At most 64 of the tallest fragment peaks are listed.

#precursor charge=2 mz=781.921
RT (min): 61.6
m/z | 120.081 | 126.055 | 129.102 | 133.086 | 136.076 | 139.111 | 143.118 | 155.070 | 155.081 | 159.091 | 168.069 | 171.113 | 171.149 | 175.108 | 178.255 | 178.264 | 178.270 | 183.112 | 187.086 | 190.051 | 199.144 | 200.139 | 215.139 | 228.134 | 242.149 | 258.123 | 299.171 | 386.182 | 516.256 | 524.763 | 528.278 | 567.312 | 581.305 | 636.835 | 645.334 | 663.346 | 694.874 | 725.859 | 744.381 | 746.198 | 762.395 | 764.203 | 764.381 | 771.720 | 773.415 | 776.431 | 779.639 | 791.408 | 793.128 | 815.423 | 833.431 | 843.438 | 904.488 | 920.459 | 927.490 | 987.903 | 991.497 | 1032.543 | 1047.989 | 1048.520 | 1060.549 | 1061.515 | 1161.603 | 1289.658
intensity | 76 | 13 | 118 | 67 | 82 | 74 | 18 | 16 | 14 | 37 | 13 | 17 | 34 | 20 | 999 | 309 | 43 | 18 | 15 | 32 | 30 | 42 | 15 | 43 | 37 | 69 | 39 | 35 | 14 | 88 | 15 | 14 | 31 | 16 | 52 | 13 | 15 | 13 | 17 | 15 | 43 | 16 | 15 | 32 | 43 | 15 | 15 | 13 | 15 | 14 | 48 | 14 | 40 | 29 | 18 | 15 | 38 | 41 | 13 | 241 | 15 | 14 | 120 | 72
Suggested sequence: AWQKFTASAGIQVVG
Est. probability: 99%
PTMs: none; Cleavages seen: 10 of 14; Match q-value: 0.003; Observed mass: 1561.827 Da; Order not fixed by the main ion series: A1-W2, K4-T6, V14-G15
Labelled peaks: y2 = 175.108 | b2 = 258.123 | b3 = 386.182 | b6 = 762.395 | b7 = 833.431 | b8 = 920.459 | b9 = 991.497 | b10 = 1048.520 | b10^2+ = 524.763 | b11 = 1161.603 | b11^2+ = 581.305 | b12 = 1289.658 | b12^2+ = 645.334 | b13^2+ = 694.874 | y11-NH3 = 1032.543 | b6-H2O = 744.381 | b7-H2O = 815.423 | b10-NH3^2+ = 516.256 | internal AGI = 242.149 | internal GIQ = 299.171 | immonium F = 120.081 | immonium W = 159.091

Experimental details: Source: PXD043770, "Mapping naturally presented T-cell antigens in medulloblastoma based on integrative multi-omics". organism=Homo sapiens. Experimental condition: material: brain tumor tissue; clinical group: medulloblastoma; extract: HLA class II immunoprecipitation (Tü39 and L243). Measurement was carried out with no protease digestion. Mass spectrometer: Orbitrap Fusion Lumos. Fragmentation method: HCD.